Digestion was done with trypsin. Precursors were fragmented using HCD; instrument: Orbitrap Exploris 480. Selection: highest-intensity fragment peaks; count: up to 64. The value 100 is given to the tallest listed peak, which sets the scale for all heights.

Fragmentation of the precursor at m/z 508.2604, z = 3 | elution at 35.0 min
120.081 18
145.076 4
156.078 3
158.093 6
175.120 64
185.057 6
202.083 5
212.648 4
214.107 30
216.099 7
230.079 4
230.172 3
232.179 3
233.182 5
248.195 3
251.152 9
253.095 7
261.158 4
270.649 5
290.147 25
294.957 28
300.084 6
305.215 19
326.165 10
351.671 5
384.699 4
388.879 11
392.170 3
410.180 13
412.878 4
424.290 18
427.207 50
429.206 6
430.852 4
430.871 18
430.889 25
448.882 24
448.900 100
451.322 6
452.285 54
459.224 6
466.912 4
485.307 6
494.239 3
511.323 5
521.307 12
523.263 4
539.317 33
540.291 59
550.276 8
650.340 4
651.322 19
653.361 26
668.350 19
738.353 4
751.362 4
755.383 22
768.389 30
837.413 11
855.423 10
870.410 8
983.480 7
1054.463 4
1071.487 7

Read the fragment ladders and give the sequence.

The precursor at m/z 508.2604 with charge 3+ has a neutral mass of 1521.759 Da.

y ladder, read from the C-terminal end, beginning with water plus a proton (19.018):
y1 175.120: +156.102 = R
y2 290.147: +115.027 = D
y3 427.207: +137.060 = H
y4 540.291: +113.084 = L/I
y5 668.350: +128.059 = Q
y6 755.383: +87.033 = S
y7 870.410: +115.027 = D
y9 1071.487: +201.077 = a mass that would fit N + S
The last y ion falls 451.28 short of MH+, which corresponds to F with the terminal +304.21

The b ladder begins at 1.007 (a proton) and is read from the N-terminus:
b1 452.285: +451.278 = F with the terminal +304.21
b2 539.317: +87.032 = S
b3 653.361: +114.044 = N
b4 768.389: +115.028 = D
b5 855.423: +87.034 = S
b6 983.480: +128.057 = Q

The matched peptide is [+304.2071]-FSNDSQLHDR, calculated mass 1521.750 Da. The ladders do not distinguish L from I.

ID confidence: high
Assigned peaks: Imm-F (120.081), y1-NH3 (158.093), y1 (175.120), int(SN) (202.083), y3(2+) (214.107), int(SQ) (216.099), int(ND) (230.079), int(LH) (251.152), int(HD) (253.095), y4(2+) (270.649), y2 (290.147), tag ion (305.215), y5-NH3(2+) (326.165), y3-NH3 (410.180), a1 (424.290), y3 (427.207), b1 (452.285), int(QLHD) (494.239), a2 (511.323), b2-H2O (521.307), y4-NH3 (523.263), b2 (539.317), y4 (540.291), y5-H2O (650.340), y5-NH3 (651.322), b3 (653.361), y5 (668.350), y6-NH3 (738.353), b4-NH3 (751.362), y6 (755.383), b4 (768.389), b5-H2O (837.413), b5 (855.423), y7 (870.410), b6 (983.480), y9-NH3 (1054.463), y9 (1071.487)